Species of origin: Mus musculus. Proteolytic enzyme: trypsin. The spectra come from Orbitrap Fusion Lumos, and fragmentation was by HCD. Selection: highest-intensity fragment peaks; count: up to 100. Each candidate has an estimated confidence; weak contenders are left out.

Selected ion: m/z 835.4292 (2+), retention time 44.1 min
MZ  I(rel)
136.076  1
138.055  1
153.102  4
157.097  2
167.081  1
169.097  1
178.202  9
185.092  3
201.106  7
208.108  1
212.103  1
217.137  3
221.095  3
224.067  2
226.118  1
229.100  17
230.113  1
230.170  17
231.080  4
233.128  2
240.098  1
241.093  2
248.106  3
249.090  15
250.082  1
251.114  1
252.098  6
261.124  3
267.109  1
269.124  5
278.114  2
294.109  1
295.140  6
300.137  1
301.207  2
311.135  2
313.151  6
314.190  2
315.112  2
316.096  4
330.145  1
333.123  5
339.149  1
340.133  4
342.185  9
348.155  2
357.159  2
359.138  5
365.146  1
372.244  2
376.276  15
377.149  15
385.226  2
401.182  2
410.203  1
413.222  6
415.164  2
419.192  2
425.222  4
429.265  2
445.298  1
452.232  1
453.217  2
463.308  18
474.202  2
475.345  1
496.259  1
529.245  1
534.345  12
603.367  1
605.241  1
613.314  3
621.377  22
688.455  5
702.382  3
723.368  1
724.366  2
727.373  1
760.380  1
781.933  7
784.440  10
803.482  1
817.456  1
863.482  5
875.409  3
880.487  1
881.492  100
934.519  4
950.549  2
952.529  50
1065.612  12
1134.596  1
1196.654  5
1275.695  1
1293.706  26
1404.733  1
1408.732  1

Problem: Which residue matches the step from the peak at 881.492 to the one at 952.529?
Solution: For a gap of 71.037, the match is alanine (A), with residue mass 71.037.

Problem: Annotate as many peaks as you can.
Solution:
mz,ion
376.276,y1
463.308,y2
534.345,y3
621.377,y4
784.440,y5
881.492,y6
952.529,y7
1065.612,y8
1196.654,y9
1293.706,y10
249.090,b2
377.149,b3
474.202,b4
605.241,b5
445.298,y2-H2O
603.367,y4-H2O
863.482,y6-H2O
934.519,y7-H2O
1275.695,y10-H2O
1404.733,y11-NH3
702.382,y11-H2O^2
185.092,b2-CH4SO
231.080,b2-H2O
313.151,b3-CH4SO
359.138,b3-H2O
410.203,b4-CH4SO
221.095,a2
169.097,int. AP
201.106,int. PM-CO
212.103,int. TQ-H2O
226.118,int. QP
229.100,int. PM
230.113,int. TQ
233.128,int. PY-CO
261.124,int. PY
330.145,int. PYS-H2O
342.185,int. PMI
348.155,int. PYS
357.159,int. QPM
413.222,int. PMIA
419.192,int. APYS
136.076,imm. Y
230.170,cleaved tag

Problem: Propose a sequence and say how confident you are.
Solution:
1. M(+15.99)TQPMIAPYSASK(+229.16) (0.99)

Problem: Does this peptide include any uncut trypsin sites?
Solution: None.